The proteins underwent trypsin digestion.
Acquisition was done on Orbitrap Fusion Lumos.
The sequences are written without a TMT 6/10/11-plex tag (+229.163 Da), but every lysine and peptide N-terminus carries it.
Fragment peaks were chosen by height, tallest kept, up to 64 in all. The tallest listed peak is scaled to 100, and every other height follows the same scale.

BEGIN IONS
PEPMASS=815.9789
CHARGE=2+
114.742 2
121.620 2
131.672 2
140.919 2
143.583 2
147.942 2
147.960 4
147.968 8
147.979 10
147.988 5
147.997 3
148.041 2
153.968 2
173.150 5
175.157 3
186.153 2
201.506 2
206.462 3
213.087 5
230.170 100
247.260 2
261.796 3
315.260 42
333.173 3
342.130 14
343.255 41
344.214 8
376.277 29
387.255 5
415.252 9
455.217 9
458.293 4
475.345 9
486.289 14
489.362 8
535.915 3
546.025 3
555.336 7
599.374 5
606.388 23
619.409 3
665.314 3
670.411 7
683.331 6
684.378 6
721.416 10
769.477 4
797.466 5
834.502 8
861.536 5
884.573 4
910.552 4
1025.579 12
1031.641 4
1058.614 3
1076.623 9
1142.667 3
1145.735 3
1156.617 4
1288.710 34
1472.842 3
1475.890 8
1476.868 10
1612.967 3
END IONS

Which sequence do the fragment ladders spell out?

Charge 2+ and m/z 815.9789 put the neutral mass of the precursor at 1629.943 Da.

The y series goes from the C-terminus, and its starting value is water plus a proton (19.018):
y1 376.277: +357.259 = K(+229.16)
y2 475.345: +99.068 = V
y3 606.388: +131.043 = M
y4 721.416: +115.028 = D
y5 834.502: +113.086 = L/I
y7 1076.623: +242.121 = a gap that fits E + L/I, or N + Q (order open)
y9 1288.710: +212.087 = a gap that fits D + P (order open)
What is left from the last y ion to MH+: 342.24 = L/I with the terminal +229.16

b ladder as read from the N-terminus, with a proton (1.007) as the base:
b1 343.255: +342.248 = L/I with the terminal +229.16
b3 555.336: +212.081 = a gap that fits D + P (order open)
b4 684.378: +129.042 = E
b5 797.466: +113.088 = L/I
b6 910.552: +113.086 = L/I
b7 1025.579: +115.027 = D
b8 1156.617: +131.038 = M
Spacing between the final b ion and MH+ minus water: 456.32 = a gap that fits K(+229.16) + V (order open)

Sequence with mass gaps: L[212.081 Da]ELLDMVK. L = Leu or Ile.

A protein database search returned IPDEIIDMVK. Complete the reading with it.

Gap 212.081 -> PD (212.080)
Its calculated mass is 1629.942 Da, and the precursor gives 1629.943.

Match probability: 0.99
Peak annotations: internal PD (213.087), tag ion (230.170), a(1) (315.260), internal PDE (342.130), b(1) (343.255), y(1) (376.277), internal PDEI (455.217), y(2) (475.345), b(3) (555.336), y(3) (606.388), internal PDEIID (683.331), b(4) (684.378), y(4) (721.416), b(5) (797.466), y(5) (834.502), b(6) (910.552), b(7) (1025.579), y(7)-H2O (1058.614), y(7) (1076.623), b(8) (1156.617), y(9) (1288.710)